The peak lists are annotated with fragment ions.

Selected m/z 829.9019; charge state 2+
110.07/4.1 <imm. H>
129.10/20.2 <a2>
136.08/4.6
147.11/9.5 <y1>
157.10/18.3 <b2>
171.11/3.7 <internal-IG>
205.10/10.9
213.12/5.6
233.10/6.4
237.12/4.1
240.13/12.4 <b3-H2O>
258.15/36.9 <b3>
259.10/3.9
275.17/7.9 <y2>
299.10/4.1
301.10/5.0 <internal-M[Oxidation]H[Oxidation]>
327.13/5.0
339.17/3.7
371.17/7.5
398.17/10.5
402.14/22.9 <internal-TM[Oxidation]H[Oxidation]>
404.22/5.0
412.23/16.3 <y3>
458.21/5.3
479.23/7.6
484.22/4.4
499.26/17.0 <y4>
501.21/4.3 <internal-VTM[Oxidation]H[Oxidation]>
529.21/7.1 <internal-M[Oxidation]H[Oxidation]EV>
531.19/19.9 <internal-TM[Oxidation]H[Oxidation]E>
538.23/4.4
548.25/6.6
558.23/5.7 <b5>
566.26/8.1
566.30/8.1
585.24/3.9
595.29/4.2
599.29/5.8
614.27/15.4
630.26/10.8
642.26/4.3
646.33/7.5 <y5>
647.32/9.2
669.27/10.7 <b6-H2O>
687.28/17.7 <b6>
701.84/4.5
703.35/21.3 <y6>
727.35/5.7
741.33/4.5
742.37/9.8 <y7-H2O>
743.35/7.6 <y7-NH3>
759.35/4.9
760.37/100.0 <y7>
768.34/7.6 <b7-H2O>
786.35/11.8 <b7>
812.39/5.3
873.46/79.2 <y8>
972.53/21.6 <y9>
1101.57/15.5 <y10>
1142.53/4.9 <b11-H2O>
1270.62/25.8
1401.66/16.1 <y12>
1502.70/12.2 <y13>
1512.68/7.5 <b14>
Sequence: GVTM[Oxidation]H[Oxidation]EVIGGFSHQK
Reliability: 90%
Not ruled out: none
PTMs: oxidation on M4 and oxidation on H5; Elemental formula: C71H111N21O23S; Calculated monoisotopic mass: 1657.7882 Da; Explained intensity: 72%; Backbone bonds with an ion: 12 of 14; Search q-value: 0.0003; Neutral mass: 1657.789 Da

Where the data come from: Derived from Prevotella intermedia ATCC 25611 = DSM 20706. The sample: strain: ATCC 25611. Enzyme used for proteolysis: trypsin. Run on Orbitrap Fusion Lumos.